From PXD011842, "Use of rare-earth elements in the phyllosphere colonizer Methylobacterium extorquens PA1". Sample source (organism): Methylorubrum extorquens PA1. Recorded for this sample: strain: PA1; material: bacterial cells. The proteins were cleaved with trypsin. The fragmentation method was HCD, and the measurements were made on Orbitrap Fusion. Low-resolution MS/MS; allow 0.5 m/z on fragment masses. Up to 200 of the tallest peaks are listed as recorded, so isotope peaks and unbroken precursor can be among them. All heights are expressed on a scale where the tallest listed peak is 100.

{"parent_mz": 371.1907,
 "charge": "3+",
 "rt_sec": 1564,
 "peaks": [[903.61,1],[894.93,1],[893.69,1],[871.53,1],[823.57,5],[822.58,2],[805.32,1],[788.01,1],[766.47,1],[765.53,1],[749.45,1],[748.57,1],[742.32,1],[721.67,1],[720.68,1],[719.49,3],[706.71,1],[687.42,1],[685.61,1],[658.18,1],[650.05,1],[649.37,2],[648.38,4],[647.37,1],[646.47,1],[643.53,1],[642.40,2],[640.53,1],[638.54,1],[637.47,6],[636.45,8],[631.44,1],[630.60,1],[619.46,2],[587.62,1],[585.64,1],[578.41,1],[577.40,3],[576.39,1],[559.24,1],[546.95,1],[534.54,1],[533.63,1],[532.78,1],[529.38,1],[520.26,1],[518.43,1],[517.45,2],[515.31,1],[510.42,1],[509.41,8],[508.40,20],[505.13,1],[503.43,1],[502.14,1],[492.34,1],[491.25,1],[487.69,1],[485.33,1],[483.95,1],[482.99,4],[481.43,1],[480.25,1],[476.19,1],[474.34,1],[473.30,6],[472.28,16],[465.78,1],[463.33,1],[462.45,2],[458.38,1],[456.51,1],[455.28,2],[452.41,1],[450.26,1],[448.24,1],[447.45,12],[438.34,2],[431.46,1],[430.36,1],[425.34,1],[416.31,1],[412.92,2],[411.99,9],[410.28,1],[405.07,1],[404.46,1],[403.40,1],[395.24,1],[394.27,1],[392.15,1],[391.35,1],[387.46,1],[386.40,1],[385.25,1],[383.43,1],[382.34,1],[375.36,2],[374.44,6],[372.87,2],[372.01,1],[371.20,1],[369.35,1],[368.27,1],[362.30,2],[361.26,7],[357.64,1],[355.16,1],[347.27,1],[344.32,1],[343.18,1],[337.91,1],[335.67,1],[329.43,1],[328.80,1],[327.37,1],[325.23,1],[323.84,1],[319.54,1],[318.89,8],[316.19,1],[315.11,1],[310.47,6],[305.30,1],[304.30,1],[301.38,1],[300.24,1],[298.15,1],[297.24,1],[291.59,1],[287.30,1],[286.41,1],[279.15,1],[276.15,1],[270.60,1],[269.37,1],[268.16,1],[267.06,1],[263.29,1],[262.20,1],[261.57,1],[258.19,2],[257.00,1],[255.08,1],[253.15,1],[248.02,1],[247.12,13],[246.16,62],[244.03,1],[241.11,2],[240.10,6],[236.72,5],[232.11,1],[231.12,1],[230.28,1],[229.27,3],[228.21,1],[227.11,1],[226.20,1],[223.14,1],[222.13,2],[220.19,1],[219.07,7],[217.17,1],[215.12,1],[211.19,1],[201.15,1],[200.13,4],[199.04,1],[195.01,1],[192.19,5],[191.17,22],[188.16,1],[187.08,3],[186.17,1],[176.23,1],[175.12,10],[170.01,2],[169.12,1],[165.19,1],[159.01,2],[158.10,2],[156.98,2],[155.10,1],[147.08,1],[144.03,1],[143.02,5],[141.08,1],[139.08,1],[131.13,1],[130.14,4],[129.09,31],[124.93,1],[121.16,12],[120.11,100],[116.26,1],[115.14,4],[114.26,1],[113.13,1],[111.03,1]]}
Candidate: FAAGEKFDAR
Match confidence: very high, 99%
Explained intensity: 50%
Bonds covered: 8 of 9
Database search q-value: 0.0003
Precursor neutral mass: 1110.550 Da
Order not shown by the fragments: G4-E5
Peak annotations: F immonium = 120.11, y1-NH3 = 158.10, y1 = 175.12, a2 = 191.17, b2 = 219.07, y2 = 246.16, y5^2 = 318.89, y3 = 361.26, y3 M+1 = 362.30, y7^2 = 411.99, y8^2 = 447.45, y9^2 = 482.99, y4 = 508.40, y4 M+1 = 509.41, y5 = 636.45, y7 = 822.58